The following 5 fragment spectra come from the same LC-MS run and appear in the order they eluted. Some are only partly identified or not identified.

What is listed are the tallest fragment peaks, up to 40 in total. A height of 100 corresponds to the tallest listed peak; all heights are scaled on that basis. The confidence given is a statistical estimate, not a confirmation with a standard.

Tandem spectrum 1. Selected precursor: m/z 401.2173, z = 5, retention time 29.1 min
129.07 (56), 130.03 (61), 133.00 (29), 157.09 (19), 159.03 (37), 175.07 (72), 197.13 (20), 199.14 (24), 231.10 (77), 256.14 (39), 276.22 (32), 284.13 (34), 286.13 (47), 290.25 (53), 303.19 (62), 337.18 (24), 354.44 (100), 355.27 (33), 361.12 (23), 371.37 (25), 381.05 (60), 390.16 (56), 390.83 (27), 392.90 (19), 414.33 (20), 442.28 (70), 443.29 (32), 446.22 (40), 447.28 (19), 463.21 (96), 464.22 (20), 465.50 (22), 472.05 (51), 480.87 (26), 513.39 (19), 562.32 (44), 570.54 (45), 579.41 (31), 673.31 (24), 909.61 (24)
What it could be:
1. RITAHEALKHPWVC[+57.0215]QR (confidence 0.99)
From protein: Calcium/calmodulin-dependent protein kinase type II subunit beta (Camk2b, P28652)
Fragment matches: 129.07 is a1, 157.09 is y1-H2O, 159.03 is W immonium, 175.07 is y1, 290.25 is b5²⁺, 303.19 is y2, 371.37 is b3, 390.16 is b7²⁺, 414.33 is a4, 442.28 is b4, 463.21 is y3, 464.22 is y3 M+1, 562.32 is y4, 579.41 is b10²⁺ or b5

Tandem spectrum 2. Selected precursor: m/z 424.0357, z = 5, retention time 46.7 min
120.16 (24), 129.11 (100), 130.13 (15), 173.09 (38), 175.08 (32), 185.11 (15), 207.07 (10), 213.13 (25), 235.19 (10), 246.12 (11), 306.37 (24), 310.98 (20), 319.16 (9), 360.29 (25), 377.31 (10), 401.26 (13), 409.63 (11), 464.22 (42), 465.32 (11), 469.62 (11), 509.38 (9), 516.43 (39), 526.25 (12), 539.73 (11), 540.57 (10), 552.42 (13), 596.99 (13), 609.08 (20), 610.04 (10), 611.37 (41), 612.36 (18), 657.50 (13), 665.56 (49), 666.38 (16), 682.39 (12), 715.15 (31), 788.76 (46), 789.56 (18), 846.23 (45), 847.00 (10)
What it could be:
1. SLKPDFVLIRQHAFSMAR (confidence 0.99)
From protein: Synapsin-1 (Syn1, O88935)
Fragment matches: 120.16 is F immonium, 173.09 is a2, 175.08 is y1, 246.12 is y2, 306.37 is y5²⁺, 377.31 is y3, 464.22 is y4, 465.32 is y4 M+1, 526.25 is y13³⁺, 552.42 is y9²⁺, 596.99 is y15³⁺, 609.08 is y10²⁺, 611.37 is y5, 612.36 is y5 M+1, 665.56 is y11²⁺, 682.39 is y6, 715.15 is y12²⁺, 788.76 is y13²⁺, 846.23 is y14²⁺

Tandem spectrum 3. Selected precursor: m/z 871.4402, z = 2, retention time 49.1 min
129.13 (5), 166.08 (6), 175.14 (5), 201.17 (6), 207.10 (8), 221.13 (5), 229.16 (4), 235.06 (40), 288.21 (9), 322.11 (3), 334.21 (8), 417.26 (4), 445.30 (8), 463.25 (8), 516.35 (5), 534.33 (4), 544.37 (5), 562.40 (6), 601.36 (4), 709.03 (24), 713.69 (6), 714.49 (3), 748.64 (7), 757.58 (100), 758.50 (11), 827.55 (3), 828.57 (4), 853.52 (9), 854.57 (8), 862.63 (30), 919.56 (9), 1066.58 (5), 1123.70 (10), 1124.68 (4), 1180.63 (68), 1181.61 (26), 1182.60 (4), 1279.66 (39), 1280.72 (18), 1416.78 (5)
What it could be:
1. EVPHVGGFGC[+57.0215]TLAELR (confidence 0.99)
From protein: Calcium-transporting ATPase (Atp2b3, Q0VF55)
Fragment matches: 175.14 is y1, 201.17 is a2, 229.16 is b2, 288.21 is y2, 417.26 is y3, 445.30 is b4-H2O, 463.25 is b4, 534.33 is a5, 544.37 is b5-H2O, 709.03 is y13²⁺, 757.58 is y14²⁺, 862.63 is p-H2O²⁺, 919.56 is y8, 1066.58 is y9, 1123.70 is y10, 1124.68 is y10 M+1, 1180.63 is y11, 1181.61 is y11 M+1, 1279.66 is y12, 1280.72 is y12 M+1, 1416.78 is y13

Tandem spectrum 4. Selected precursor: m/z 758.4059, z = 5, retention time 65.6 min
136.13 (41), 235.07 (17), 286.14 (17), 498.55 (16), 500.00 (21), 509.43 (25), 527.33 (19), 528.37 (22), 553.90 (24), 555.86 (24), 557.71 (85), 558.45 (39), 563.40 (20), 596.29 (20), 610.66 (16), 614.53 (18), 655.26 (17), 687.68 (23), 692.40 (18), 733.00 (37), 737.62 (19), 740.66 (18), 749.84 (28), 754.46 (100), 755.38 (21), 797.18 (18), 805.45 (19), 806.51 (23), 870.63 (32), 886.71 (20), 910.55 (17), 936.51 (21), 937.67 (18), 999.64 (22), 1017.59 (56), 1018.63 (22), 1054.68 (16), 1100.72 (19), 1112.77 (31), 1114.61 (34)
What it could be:
1. VYSPHVLNLTLVDLPGMTKVPVGDQPPDIEFQIR (confidence 0.60)
2. another sequence or form (confidence 0.40)
Fragment matches: 136.13 is Y immonium, 235.07 is a2, 509.43 is y8²⁺, 557.71 is y9²⁺, 563.40 is y4, 692.40 is y5, 805.45 is y6, 910.55 is b8, 999.64 is y8-H2O, 1017.59 is y8, 1018.63 is y8 M+1, 1112.77 is y20²⁺, 1114.61 is y9

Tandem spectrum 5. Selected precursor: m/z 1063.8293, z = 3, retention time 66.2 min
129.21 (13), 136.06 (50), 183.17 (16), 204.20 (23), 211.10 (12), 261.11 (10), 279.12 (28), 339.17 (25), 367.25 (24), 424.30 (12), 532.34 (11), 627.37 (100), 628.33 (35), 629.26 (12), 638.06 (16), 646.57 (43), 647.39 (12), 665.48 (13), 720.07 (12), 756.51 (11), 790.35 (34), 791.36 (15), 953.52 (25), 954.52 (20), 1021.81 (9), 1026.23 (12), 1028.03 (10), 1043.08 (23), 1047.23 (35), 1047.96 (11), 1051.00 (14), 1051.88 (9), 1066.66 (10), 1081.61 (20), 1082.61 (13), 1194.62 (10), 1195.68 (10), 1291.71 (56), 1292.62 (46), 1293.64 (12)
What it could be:
1. DKVGNIEYFGMGGYYGFPLQYYPYYGK (confidence 0.90)
From protein: Sodium/potassium-transporting ATPase subunit beta-1 (Atp1b1, P14094)
Fragment matches: 129.21 is y1-H2O, 136.06 is Y immonium, 204.20 is y2, 367.25 is y3, 627.37 is y5 or b6, 646.57 is y10²⁺, 720.07 is y11²⁺, 756.51 is b7, 790.35 is y6, 791.36 is y6 M+1, 953.52 is y7, 1066.66 is b9, 1081.61 is y8, 1082.61 is y8 M+1, 1194.62 is y9, 1291.71 is y10, 1292.62 is y10 M+1

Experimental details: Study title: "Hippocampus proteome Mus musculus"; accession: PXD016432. Taxonomy: Mus musculus. Protease used: trypsin. Which instrument and fragmentation? Orbitrap Fusion ETD and HCD. Low-resolution MS/MS; allow 0.5 m/z on fragment masses.